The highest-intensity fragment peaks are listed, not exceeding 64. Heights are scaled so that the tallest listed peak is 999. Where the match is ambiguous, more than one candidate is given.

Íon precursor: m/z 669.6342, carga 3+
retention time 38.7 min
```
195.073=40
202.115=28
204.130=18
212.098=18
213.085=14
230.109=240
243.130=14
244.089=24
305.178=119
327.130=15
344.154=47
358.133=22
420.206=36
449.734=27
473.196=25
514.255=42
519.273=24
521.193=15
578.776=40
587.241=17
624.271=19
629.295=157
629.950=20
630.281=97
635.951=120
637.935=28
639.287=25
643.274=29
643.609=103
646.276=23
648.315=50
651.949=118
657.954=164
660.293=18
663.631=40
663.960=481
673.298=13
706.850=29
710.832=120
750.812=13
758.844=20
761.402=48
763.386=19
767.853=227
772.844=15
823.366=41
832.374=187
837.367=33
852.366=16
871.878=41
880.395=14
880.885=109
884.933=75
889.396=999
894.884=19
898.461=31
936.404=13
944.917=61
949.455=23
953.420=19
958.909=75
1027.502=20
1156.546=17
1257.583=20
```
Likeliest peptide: TQNENYTEEHLEVDTGK
Conf.: 99%
Alternatives: none
PTMs: none; Molecular formula: C83H127N23O35; Calculated mass: 2005.8865 Da; Error: -2.8 ppm; Matched intensity: 75%; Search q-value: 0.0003; Protein: Tail fibre protein (gp41, A9J7D2); Protein positions: 161-177; Species: Pseudomonas phage; Neutral mass: 2005.881 Da; Order not shown by the fragments: T15-K17
Assigned peaks: 202.115 = a2, 213.085 = b2-NH3, 230.109 = b2, 305.178 = y3, 327.130 = b3-NH3, 344.154 = b3, 358.133 = int NEN, 420.206 = y4, 449.734 = y8 2+, 473.196 = b4, 514.255 = y9 2+, 519.273 = y5, 578.776 = y10 2+, 587.241 = b5, 629.295 = y11 2+, 635.951 = y16 3+, 648.315 = y6, 663.631 = precursor-H2O 3+, 663.960 = precursor-NH3 3+, 710.832 = y12 2+, 758.844 = y13-H2O 2+, 761.402 = y7, 767.853 = y13 2+, 823.366 = y14-H2O 2+, 832.374 = y14 2+, 880.395 = y15-H2O 2+, 880.885 = y15-NH3 2+, 889.396 = y15 2+, 898.461 = y8, 944.917 = y16-NH3 2+, 953.420 = y16 2+, 1027.502 = y9, 1156.546 = y10, 1257.583 = y11

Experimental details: The sample comes from Pseudomonas phage LUZ19. Protease used: trypsin. Instrument = impact II.